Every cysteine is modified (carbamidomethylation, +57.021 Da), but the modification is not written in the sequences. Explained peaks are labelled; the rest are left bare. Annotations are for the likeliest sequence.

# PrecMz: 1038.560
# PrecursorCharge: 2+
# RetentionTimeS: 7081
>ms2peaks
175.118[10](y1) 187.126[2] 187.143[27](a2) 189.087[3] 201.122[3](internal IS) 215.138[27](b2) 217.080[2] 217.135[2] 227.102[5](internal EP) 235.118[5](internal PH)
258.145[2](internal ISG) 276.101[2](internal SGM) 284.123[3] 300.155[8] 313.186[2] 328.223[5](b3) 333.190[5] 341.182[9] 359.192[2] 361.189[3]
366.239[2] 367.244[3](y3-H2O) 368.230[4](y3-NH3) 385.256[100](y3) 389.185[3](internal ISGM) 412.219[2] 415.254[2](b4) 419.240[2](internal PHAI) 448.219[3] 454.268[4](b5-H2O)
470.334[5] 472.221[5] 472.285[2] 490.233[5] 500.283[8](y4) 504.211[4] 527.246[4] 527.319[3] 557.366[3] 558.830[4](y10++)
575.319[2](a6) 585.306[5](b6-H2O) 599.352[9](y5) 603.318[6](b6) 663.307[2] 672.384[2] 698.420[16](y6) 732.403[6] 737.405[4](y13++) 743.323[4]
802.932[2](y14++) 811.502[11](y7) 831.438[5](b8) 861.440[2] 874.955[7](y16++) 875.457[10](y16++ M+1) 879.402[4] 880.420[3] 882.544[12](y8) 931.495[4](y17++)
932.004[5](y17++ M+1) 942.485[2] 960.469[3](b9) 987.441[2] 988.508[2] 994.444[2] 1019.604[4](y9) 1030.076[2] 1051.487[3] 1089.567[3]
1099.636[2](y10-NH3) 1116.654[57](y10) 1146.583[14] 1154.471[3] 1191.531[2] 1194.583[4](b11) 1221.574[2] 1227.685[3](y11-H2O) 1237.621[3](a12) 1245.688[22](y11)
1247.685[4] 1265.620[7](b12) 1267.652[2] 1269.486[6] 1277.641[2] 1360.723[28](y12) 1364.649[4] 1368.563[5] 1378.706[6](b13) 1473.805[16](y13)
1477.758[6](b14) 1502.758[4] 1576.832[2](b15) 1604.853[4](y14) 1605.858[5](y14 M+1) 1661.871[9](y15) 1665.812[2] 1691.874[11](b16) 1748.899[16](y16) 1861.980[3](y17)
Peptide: TLISGMIDEPHAIVVDPLR
Certainty: confident
Alternative assignments: none
Calculated monoisotopic mass: 2075.1085 Da; Organism: Homo sapiens; Neutral mass: 2075.105 Da; Residues whose order the peaks leave open: T1-L2, P17-L18
Probable second peptide in the scan: AIDIYEQVGTNAMDSPLLK [z=2] - b3 300.155, y4 470.334, y5 557.366, y9 988.508, y10 1089.567, y11 1146.583, y14 1502.758, y15 1665.812

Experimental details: Material from Homo sapiens was analysed. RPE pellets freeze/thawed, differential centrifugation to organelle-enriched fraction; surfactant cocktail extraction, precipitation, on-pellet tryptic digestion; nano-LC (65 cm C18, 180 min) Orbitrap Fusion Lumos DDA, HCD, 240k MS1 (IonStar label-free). The sample was digested using trypsin. The measurements were made on Orbitrap Fusion Lumos.